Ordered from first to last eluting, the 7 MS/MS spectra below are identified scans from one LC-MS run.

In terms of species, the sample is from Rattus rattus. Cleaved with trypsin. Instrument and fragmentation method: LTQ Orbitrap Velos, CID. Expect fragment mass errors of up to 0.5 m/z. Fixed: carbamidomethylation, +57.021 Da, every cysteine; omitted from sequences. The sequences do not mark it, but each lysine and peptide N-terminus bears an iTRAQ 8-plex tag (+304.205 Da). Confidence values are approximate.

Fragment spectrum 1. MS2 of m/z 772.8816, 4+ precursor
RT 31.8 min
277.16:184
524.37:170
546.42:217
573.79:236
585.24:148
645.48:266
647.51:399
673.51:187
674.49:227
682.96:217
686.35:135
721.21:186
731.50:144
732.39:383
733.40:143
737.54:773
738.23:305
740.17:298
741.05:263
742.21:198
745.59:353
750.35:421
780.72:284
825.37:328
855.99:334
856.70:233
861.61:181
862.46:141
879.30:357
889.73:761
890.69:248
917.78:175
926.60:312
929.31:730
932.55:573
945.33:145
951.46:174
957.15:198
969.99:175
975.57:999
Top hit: RLNEGNSAM(ox)ANGIEKEPETQEM(ox)
Reliability: almost certain
Explained peaks: 277.16 [y2-18]; 524.37 [y4]; 546.42 [a2]; 573.79 [b8(2+)]; 647.51 [b9(2+)]; 682.96 [b10(2+)]; 737.54 [b15(3+)]; 740.17 [b11(2+)]; 750.35 [y6]; 780.72 [b16(3+)]; 825.37 [b13(2+)]; 855.99 [b18(3+)]; 879.30 [y7]; 889.73 [b14(2+) or b19(3+)]; 932.55 [b20(3+)]; 975.57 [b21(3+)]

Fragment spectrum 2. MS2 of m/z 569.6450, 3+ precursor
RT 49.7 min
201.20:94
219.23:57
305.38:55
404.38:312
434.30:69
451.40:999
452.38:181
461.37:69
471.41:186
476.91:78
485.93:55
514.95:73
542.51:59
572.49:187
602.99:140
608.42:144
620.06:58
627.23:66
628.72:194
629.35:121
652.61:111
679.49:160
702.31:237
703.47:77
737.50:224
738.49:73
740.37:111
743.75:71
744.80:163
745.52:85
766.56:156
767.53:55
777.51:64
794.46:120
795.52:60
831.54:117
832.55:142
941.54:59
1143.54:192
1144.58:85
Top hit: VGFEGM(ox)SDLK
Reliability: almost certain
Explained peaks: 404.38 [b1]; 434.30 [y1-17]; 451.40 [y1]; 452.38 [y1+i]; 461.37 [b2]; 471.41 [b6(2+)]; 476.91 [y6-18(2+)]; 485.93 [y6(2+)]; 514.95 [b7(2+)]; 572.49 [b8(2+)]; 608.42 [b3]; 620.06 [b9-18(2+)]; 628.72 [b9(2+)]; 652.61 [y9(2+)]; 679.49 [y3]; 737.50 [b4]; 738.49 [b4+i]; 766.56 [y4]; 767.53 [y4+i]; 794.46 [b5]; 795.52 [b5+i]; 941.54 [b6]; 1143.54 [b8]; 1144.58 [b8+i]

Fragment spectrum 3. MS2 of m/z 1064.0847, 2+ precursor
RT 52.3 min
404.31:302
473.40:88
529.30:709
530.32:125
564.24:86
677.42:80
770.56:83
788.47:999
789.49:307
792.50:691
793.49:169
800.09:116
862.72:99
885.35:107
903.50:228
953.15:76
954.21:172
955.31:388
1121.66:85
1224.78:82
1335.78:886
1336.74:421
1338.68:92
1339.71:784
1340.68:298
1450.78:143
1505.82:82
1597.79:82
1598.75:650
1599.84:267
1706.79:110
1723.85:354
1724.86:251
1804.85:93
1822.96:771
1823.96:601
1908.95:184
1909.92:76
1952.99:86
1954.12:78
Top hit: VCIDKDSGDVAALR
Reliability: almost certain
Explained peaks: 404.31 [b1]; 529.30 [y5]; 530.32 [y5+i]; 564.24 [b2]; 677.42 [b3]; 788.47 [y8]; 789.49 [y8+i]; 792.50 [b4]; 793.49 [b4+i]; 800.09 [b9(2+)]; 862.72 [y13(2+)]; 903.50 [y9]; 1224.78 [b5]; 1335.78 [y10]; 1336.74 [y10+i]; 1339.71 [b6]; 1340.68 [b6+i]; 1450.78 [y11]; 1598.75 [b9]; 1599.84 [b9+i]; 1706.79 [y13-17]; 1723.85 [y13]; 1724.86 [y13+i]; 1822.96 [b12-17]; 1823.96 [b12-17+i]; 1952.99 [b13]; 1954.12 [b13+i]

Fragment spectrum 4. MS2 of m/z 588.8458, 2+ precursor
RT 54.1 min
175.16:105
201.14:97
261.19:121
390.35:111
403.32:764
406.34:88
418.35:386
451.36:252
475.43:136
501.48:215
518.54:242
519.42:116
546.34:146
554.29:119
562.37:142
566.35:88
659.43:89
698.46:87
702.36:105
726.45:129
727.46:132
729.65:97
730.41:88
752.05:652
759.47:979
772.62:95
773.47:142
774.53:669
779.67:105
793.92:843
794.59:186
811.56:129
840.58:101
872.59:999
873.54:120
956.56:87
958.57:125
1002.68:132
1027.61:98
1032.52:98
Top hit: LGAIDVER
Reliability: almost certain
Explained peaks: 175.16 [y1]; 390.35 [a1]; 403.32 [y3]; 418.35 [b1]; 475.43 [b2]; 546.34 [b3]; 659.43 [b4]; 702.36 [y6]; 759.47 [y7]; 774.53 [b5]; 1002.68 [b7]

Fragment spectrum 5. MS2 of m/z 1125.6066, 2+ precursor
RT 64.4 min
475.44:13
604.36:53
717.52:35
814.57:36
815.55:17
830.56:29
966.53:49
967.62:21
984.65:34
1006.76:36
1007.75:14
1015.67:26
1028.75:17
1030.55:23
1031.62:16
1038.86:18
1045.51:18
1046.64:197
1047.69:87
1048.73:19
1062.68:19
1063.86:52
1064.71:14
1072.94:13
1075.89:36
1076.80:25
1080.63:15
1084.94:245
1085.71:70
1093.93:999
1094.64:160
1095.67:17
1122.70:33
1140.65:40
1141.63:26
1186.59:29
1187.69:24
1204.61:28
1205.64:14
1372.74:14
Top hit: GLEILTDM(ox)SRPVQLSDR
Reliability: highly likely
Explained peaks: 604.36 [b3]; 814.57 [y7]; 815.55 [y7+i]; 830.56 [b5]; 1046.64 [b7]; 1047.69 [b7+i]; 1186.59 [y10-18]; 1204.61 [y10]; 1205.64 [y10+i]

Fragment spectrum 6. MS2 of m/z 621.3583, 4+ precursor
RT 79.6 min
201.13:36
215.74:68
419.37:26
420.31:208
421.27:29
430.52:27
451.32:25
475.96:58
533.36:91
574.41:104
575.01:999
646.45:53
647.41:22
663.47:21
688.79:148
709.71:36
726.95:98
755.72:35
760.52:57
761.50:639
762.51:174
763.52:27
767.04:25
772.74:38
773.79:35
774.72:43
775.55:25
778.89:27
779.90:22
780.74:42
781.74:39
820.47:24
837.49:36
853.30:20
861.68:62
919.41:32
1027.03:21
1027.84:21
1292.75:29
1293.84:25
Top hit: DLLDPIKELYEDVRR
Reliability: almost certain
Explained peaks: 215.74 [y3(2+)]; 419.37 [y6(2+)]; 420.31 [b1]; 421.27 [b1+i]; 475.96 [y7(2+)]; 533.36 [b2]; 575.01 [y11(3+)]; 646.45 [b3]; 647.41 [b3+i]; 688.79 [y14(3+)]; 761.50 [b4]; 762.51 [b4+i]; 767.04 [b8(2+)]; 820.47 [y6-17]; 837.49 [y6]; 861.68 [y11(2+)]; 1027.03 [b12(2+)]

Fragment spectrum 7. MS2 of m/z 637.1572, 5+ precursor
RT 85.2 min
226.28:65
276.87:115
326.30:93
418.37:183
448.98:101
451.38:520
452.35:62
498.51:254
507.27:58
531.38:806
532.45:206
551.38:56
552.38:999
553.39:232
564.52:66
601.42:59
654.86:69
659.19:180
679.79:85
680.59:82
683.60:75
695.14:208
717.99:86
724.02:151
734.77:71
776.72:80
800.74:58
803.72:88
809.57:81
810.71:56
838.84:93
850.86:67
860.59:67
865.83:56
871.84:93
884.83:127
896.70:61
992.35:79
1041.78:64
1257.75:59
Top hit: LLPQGTVIFEDISIEHFEGTVTK
Reliability: highly likely
Explained peaks: 226.28 [y1(2+)]; 276.87 [y2(2+)]; 326.30 [y3(2+)]; 418.37 [b1]; 451.38 [y1]; 452.35 [y1+i]; 531.38 [b2]; 532.45 [b2+i]; 552.38 [y2]; 553.39 [y2+i]; 724.02 [y16(3+) or y10-18(2+)]; 776.72 [y11(2+)]; 809.57 [y5]; 884.83 [y21(3+)]; 896.70 [b6-18]